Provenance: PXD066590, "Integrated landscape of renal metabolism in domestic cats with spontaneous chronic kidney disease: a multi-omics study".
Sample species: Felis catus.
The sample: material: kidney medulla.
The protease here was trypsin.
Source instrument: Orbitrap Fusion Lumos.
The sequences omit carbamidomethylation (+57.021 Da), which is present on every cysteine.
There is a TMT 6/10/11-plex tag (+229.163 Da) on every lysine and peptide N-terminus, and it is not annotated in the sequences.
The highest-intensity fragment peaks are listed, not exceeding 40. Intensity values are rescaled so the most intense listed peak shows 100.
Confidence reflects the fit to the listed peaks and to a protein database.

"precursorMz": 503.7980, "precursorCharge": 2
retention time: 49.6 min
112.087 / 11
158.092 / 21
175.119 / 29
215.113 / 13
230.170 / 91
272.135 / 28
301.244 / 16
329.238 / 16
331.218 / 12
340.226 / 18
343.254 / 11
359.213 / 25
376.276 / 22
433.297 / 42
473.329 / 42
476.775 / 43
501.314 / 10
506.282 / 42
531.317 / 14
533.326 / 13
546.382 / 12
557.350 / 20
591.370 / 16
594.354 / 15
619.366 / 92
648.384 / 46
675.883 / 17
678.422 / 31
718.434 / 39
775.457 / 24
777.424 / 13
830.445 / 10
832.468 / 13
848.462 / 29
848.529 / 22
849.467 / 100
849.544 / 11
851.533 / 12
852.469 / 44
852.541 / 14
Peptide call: EFLVGGR - 99%
Calculated mass: 1005.5810 Da; Intensity explained: 46%; Cleavages seen: 6 of 6; Source protein: Solute carrier family 5 member 12 (SLC5A12, A0ABI7XJU8); Position in protein: 40-46; Taxon: Felis catus; Observed mass: 1005.581 Da; Residues the ladder does not order: none
What each peak is: {"619.366": "b3+", "230.170": "intact tag", "648.384": "y6+", "506.282": "b2+", "718.434": "b4+", "175.119": "y1+", "272.135": "y3-NH3+", "359.213": "b1+", "775.457": "b5+", "158.092": "y1-NH3+", "591.370": "a3+", "215.113": "y2-NH3+", "331.218": "a1+", "112.087": "imm R-NH3", "501.314": "y5+"}